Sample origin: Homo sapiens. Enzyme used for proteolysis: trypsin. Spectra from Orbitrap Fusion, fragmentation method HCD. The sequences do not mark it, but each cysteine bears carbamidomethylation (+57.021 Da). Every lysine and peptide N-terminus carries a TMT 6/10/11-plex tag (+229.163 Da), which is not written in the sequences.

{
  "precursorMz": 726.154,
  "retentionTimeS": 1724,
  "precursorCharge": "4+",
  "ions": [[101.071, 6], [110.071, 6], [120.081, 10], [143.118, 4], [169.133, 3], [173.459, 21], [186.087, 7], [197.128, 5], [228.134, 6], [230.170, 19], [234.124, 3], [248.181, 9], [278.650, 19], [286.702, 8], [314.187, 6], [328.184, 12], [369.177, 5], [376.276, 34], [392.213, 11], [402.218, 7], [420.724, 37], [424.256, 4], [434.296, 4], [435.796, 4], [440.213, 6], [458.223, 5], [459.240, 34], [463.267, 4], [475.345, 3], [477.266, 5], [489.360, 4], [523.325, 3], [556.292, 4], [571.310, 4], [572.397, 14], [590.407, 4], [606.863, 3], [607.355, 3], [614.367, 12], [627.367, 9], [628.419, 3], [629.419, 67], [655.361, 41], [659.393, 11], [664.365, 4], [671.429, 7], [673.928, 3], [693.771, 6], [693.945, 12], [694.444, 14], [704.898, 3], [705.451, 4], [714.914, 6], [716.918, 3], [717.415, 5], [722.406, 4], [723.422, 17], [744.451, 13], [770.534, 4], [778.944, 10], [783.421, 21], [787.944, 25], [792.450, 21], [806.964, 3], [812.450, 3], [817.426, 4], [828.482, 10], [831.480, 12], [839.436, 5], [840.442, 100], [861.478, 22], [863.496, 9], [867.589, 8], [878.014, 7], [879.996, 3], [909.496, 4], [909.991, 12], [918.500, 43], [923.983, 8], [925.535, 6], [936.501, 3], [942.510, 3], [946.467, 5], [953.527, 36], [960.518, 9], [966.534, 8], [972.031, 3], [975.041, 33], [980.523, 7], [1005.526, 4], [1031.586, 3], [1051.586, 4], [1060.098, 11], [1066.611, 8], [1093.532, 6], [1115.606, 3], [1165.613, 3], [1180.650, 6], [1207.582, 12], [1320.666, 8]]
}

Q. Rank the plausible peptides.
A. GDGPVQGIINFEQKESN(deam)GPVK 99%

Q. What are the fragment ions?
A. 840.442 b7, 629.419 y4, 918.500 y12(2+), 655.361 b5, 953.527 b8, 376.276 y1, 459.240 b3, 975.041 y13(2+), 787.944 y10(2+), 861.478 y11(2+), 783.421 b6, 230.170 cleaved tag, 723.422 y9(2+), 572.397 y3, 744.451 y5, 909.991 y12-NH3(2+), 831.480 y6, 659.393 y8(2+), 1060.098 y15(2+), 120.081 F immonium, 778.944 y10-H2O(2+), 627.367 a5, 960.518 y7, 1066.611 b9, 966.534 y13-NH3(2+), 286.702 y3(2+), 402.218 b2, 186.087 QG internal, 228.134 VQ internal, 925.535 a8, 714.914 y9-NH3(2+), 1180.650 b10, 101.071 Q immonium, 369.177 DGPV internal, 197.128 PV internal, 556.292 b4, 1051.586 y15-NH3(2+), 909.496 y12-H2O(2+), 169.133 PV-CO internal, 475.345 y2, 942.510 y7-H2O, 1031.586 y14(2+), 1165.613 b18(2+), 812.450 a7, 936.501 b8-NH3, 1115.606 y16-NH3(2+)

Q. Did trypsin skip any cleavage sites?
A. missed=1; after K14.

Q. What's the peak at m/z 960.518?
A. Identity of m/z 960.518: y7 - the last 7 residues (ESNGPVK), charge 1+.